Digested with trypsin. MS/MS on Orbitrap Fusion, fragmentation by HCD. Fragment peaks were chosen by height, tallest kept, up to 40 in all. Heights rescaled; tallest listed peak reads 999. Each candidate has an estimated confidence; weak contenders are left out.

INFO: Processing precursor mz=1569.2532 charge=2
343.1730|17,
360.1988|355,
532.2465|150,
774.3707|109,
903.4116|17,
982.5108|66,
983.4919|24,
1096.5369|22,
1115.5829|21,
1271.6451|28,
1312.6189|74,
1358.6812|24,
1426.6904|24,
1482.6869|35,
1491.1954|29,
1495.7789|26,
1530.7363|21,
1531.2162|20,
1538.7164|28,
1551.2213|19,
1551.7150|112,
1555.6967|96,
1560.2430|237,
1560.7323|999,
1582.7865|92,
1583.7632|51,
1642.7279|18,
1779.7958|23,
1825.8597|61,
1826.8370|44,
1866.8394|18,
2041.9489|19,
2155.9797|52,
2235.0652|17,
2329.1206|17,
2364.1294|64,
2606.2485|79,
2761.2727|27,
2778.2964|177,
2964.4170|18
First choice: RAANALQQENSENESHSGVLVELEGDNAR
Match confidence: near certain
Competing matches: none
PTMs: none
Formula: C126H205N43O51
Calculated mass: 3136.4770 Da
Error: +4.7 ppm
Backbone bonds with an ion: 14 of 28
Order not shown by the fragments: A2-E9, S11-E12, G18-V19, L20-V21, L23-E24, G25-D26, N27-R29
Peak identities: 343.1730 (y3-NH3); 360.1988 (y3); 532.2465 (y5); 774.3707 (y7); 903.4116 (y8); 982.5108 (b9); 1096.5369 (b10); 1115.5829 (y10); 1271.6451 (y12); 1312.6189 (b12); 1358.6812 (y13); 1426.6904 (b13); 1482.6869 (y28-NH3++); 1491.1954 (y28++); 1495.7789 (y14); 1555.6967 (b14); 1560.2430 (prec-H2O++); 1560.7323 (prec-NH3++); 1582.7865 (y15); 1642.7279 (b15); 1779.7958 (b16); 1825.8597 (y17); 1866.8394 (b17); 2041.9489 (y19); 2155.9797 (y20); 2235.0652 (b21); 2364.1294 (b22); 2606.2485 (b24); 2761.2727 (b26-NH3); 2778.2964 (b26)